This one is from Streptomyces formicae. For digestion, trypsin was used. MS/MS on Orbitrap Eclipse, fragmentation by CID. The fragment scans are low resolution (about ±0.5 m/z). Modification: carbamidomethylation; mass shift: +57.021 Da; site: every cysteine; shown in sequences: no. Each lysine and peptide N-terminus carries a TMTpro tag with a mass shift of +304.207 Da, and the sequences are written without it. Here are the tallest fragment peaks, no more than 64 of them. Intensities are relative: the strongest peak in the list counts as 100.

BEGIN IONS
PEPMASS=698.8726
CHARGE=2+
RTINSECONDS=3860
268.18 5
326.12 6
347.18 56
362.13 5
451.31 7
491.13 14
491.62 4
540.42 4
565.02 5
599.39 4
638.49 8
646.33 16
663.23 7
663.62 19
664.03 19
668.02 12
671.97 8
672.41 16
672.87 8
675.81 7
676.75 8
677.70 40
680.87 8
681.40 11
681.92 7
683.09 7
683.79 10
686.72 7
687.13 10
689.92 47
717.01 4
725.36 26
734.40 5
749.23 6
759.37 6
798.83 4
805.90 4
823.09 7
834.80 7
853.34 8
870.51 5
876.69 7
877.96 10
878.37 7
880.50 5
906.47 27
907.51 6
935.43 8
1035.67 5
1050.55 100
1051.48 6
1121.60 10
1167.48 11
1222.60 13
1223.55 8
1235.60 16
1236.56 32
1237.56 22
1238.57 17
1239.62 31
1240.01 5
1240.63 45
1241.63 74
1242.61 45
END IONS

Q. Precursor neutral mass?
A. By the relation M = (m/z − 1.00728) × 2, M is 1395.731 Da.

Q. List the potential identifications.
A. GEFSPLDATR
Match confidence: almost certain

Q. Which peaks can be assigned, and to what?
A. 347.18 -> y3, 362.13 -> b1, 491.13 -> b2, 638.49 -> b3, 672.41 -> y6, 689.92 -> precursor-H2O++, 725.36 -> b4, 759.37 -> y7, 906.47 -> y8, 935.43 -> b6, 1050.55 -> b7, 1051.48 -> b7 13C, 1121.60 -> b8, 1222.60 -> b9, 1223.55 -> b9 13C